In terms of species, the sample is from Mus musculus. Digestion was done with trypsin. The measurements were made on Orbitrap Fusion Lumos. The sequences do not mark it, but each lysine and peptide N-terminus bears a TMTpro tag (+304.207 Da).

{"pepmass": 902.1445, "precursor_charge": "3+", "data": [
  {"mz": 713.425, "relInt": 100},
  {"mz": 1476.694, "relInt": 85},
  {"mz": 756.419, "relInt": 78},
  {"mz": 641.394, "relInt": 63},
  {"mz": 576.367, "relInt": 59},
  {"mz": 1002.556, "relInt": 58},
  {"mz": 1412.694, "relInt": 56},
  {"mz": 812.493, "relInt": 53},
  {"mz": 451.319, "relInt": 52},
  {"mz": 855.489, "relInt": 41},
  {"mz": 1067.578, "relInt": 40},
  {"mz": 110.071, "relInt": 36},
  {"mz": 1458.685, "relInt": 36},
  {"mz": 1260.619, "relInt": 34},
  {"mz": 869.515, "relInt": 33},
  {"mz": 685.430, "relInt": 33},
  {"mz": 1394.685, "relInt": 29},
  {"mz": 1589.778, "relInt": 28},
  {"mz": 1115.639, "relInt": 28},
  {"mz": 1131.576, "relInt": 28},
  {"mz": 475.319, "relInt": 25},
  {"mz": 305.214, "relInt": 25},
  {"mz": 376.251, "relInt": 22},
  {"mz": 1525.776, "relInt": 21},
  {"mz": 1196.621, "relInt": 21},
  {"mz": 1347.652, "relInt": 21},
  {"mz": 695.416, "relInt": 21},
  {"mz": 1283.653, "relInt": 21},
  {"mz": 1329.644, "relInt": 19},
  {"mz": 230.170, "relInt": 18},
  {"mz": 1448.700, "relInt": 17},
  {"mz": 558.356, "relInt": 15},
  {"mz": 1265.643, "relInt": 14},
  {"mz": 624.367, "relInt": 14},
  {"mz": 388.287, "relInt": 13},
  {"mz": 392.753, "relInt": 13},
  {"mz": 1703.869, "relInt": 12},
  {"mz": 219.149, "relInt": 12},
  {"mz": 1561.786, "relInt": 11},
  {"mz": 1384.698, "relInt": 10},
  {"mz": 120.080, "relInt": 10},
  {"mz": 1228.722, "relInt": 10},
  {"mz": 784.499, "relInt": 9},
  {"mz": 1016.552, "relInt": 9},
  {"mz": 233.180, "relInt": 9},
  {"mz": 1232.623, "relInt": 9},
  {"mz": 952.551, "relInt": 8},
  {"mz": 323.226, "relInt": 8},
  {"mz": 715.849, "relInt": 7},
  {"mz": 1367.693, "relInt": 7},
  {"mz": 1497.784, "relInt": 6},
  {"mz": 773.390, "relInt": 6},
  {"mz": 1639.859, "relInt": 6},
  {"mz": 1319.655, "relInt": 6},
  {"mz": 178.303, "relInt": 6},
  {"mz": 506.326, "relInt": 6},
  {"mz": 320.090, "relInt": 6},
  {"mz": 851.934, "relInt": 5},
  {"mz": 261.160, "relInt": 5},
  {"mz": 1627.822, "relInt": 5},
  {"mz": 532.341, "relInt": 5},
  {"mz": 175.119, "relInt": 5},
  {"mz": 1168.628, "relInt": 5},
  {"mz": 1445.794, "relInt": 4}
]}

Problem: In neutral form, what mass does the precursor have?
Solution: 2703.412 Da, which is the difference m/z − 1.00728 multiplied by 3.

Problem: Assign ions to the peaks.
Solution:
451.32,y1
641.39,y2
756.42,y3
855.49,y4
1002.56,y5
1115.64,y6
1228.72,y7
376.25,b1
475.32,b2
576.37,b3
713.43,b4
812.49,b5
869.52,b6
1016.55,b7
1131.58,b8
1260.62,b9
1347.65,b10
1476.69,b11
1589.78,b12
851.93,b13(2+)
624.37,y2-17
558.36,b3-18
695.42,b4-18
952.55,b7-64
1067.58,b8-64
1196.62,b9-64
1283.65,b10-64
1329.64,b10-18
1412.69,b11-64
1458.69,b11-18
1525.78,b12-64
685.43,a4
784.50,a5
1232.62,a9
1319.66,a10
1448.70,a11
1561.79,a12
261.16,int. IF
320.09,int. GM[+15.9949]D
110.07,immonium H
120.08,immonium F
305.21,cleaved tag

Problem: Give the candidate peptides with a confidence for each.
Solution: AVTHVGM[+15.9949]DESEIIFVDW[+3.9949]K - 90%

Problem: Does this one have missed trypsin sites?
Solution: Missed cleavages: none.